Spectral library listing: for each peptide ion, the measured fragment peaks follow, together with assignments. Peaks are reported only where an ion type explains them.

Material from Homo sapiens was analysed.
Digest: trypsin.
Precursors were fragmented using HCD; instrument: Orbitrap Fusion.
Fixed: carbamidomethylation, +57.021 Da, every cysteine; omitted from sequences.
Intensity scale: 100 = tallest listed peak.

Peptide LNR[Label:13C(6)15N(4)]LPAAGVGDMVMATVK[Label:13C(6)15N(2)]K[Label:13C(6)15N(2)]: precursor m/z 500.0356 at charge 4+
137.116 18 y1-H2O
155.127 11 y1
187.144 13 y3-NH3++
291.235 17 y2
302.692 16 b5++
304.096 10 internal GDM
394.241 27 b3
491.353 22 y4
507.327 38 b4
537.800 16 b11++
548.298 19 y10++
562.385 38 y5
597.834 12 y11++
626.345 20 y12++
647.426 11 a6
675.414 38 b6
693.431 100 y6
746.454 20 b7
792.493 40 y7
803.474 30 b8
804.476 31 b8 isotope
1074.582 19 b11
1095.581 25 y10
Reliability: very high, 99%